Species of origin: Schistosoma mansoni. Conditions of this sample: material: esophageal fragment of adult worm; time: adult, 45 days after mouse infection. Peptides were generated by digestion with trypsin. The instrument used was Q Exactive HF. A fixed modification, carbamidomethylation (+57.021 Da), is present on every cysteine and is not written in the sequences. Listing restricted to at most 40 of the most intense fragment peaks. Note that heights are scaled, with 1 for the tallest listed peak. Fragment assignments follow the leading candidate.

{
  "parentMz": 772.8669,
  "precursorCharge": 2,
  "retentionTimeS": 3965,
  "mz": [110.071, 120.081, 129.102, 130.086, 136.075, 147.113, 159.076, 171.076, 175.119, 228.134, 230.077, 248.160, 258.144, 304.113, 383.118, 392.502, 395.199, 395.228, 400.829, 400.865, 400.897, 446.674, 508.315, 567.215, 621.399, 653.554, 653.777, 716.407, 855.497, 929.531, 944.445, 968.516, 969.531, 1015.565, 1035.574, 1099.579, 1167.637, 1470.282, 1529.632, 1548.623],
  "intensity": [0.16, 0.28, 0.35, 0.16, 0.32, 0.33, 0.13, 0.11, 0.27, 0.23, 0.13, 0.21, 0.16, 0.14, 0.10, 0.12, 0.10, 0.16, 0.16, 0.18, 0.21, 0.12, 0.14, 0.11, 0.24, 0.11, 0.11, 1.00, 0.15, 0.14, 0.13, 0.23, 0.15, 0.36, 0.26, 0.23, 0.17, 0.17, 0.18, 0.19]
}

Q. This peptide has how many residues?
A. 13 residues in total.

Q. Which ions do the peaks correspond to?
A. 129.102: y1-H2O, 147.113: y1, 120.081: immonium F, 621.399: y5, 1099.579: y9, 248.160: y2, 395.228: y3, 130.086: y1-NH3, 855.497: y7, 508.315: y4, 304.113: a3

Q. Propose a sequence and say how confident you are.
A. ESDNPM(ox)SFLLFTK, high, 99%

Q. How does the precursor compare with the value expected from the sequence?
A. Against the calculated m/z of 772.8687, the error is -2.3 ppm.

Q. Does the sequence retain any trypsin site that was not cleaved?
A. The peptide contains none.

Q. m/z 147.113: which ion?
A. The ion observed at m/z 147.113 is y1. It represents the last residue (K), charge 1+.

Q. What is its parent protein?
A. Calcium-transporting ATPase (A0A5K4F3X6), residues 578 to 590; number of other genes with the same peptide: 2.